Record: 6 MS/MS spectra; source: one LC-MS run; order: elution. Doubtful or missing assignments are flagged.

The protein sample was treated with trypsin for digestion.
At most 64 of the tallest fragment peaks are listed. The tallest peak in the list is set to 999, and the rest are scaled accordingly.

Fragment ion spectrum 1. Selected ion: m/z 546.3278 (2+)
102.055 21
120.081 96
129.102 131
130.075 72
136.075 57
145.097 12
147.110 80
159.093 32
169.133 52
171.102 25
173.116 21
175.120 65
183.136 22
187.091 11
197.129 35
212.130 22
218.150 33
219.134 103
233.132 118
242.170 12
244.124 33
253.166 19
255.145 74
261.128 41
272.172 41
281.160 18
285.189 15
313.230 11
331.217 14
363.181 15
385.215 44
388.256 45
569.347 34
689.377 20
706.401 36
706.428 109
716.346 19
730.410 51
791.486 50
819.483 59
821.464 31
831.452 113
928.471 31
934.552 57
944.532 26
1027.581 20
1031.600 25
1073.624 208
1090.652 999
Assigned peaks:
y_1	175.12
y_2	272.17
y_6	706.43
y_7	821.46
y_8	934.55
b_3	385.22
b_5	569.35
b_6	706.40
b_7	819.48
y_2-NH3	255.15
b_2-NH3	253.17
b_6-NH3	689.38
a_7	791.49
precursor	1090.65
Possible identities:
  RIDALHLPR isolated at M+1 | 0.99

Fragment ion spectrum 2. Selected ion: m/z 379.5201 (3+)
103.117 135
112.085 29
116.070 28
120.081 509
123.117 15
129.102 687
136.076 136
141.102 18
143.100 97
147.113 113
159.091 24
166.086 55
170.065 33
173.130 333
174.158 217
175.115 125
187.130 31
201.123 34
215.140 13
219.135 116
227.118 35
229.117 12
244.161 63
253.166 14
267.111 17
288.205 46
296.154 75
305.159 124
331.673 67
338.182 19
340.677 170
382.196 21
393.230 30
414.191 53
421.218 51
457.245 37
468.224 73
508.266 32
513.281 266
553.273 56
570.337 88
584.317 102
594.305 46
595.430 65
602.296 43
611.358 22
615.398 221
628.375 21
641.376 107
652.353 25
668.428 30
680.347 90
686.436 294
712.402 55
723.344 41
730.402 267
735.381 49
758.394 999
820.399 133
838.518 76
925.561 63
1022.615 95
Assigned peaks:
y_1	147.11
y_3	457.25
y_4	594.31
y_5	723.34
y_6	820.40
b_2	201.12
y_1-H2O	129.10
a_2	173.13
F immonium	120.08
Y immonium	136.08
Possible identities:
  SIDPEHFYK isolated at M+1 | 0.95

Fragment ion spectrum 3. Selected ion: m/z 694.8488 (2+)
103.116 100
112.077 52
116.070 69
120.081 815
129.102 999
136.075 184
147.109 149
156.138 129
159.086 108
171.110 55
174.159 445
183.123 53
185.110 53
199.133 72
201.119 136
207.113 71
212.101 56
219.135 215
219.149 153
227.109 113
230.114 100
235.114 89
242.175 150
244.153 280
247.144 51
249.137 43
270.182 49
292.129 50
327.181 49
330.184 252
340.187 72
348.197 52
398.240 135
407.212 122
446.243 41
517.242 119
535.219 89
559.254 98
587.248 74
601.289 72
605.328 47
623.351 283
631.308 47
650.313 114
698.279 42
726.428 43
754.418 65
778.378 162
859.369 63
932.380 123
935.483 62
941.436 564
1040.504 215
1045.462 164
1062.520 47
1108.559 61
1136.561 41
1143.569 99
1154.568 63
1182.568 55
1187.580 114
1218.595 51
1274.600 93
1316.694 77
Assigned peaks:
y_5	650.31
y_6	778.38
y_7	941.44
y_8	1040.50
y_9	1187.58
y_10	1274.60
b_3	348.20
y_1-H2O	129.10
b_3-H2O	330.18
F immonium	120.08
Y immonium	136.08
Possible identities:
  LSFVYQNEYPK isolated at M+1 | 0.99

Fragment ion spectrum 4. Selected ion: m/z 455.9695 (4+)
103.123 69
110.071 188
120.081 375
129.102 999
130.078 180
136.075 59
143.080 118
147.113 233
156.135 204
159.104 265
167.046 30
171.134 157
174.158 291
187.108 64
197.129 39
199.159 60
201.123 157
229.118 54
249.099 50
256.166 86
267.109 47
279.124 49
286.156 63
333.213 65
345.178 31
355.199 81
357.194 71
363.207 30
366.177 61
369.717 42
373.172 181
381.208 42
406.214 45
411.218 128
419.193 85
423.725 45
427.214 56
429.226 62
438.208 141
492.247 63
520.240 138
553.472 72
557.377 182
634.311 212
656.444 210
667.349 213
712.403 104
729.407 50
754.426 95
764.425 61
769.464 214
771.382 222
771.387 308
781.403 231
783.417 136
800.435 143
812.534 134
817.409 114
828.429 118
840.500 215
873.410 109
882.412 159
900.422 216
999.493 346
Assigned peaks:
y_1	147.11
y_3	333.21
y_6	771.38
y_7	900.42
y_8	999.49
b_3	373.17
b_4	520.24
y_1-H2O	129.10
y_7-H2O	882.41
a_3	345.18
a_4	492.25
int. VEH	366.18
H immonium	110.07
F immonium	120.08
Possible identities:
  KEDFDSVVEHWDSVK isolated at M+1 | 0.99

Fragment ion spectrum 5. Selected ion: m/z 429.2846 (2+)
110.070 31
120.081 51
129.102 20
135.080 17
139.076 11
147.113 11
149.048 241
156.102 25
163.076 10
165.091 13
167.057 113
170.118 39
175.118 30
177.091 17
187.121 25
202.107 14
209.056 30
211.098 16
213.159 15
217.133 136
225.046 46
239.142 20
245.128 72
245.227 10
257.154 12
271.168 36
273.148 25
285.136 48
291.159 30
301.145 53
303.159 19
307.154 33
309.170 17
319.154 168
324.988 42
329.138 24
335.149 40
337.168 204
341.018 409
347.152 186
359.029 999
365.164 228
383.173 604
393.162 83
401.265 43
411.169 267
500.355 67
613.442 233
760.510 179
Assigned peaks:
y_1	175.12
y_4	500.36
y_5	613.44
y_6	760.51
b_2	245.13
a_2	217.13
F immonium	120.08
Possible identities:
  PFLVLIR | 0.60

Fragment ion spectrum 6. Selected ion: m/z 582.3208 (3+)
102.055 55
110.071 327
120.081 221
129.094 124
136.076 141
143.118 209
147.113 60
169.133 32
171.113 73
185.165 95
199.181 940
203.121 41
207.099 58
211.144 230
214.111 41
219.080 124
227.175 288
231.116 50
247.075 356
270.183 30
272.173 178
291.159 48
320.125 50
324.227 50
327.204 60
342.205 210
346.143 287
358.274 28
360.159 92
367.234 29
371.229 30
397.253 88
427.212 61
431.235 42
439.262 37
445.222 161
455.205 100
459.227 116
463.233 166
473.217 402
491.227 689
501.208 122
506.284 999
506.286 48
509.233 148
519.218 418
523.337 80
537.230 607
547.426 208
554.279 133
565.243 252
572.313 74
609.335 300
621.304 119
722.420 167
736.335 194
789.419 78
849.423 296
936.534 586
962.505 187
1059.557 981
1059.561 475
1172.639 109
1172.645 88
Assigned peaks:
y_2	272.17
y_4	506.28
y_5	621.30
y_6	736.34
y_7	849.42
y_8	962.51
y_9	1059.56
y_10	1172.65
b_2	227.18
b_3	342.21
b_5	572.31
y_6-NH3(2+)	360.16
a_2	199.18
int. LPL	324.23
int. DMV	346.14
int. LDMV	459.23
int. PLIDD	554.28
H immonium	110.07
Possible identities:
  ILDMVLPLIDDPHPR isolated at M+1 | 0.99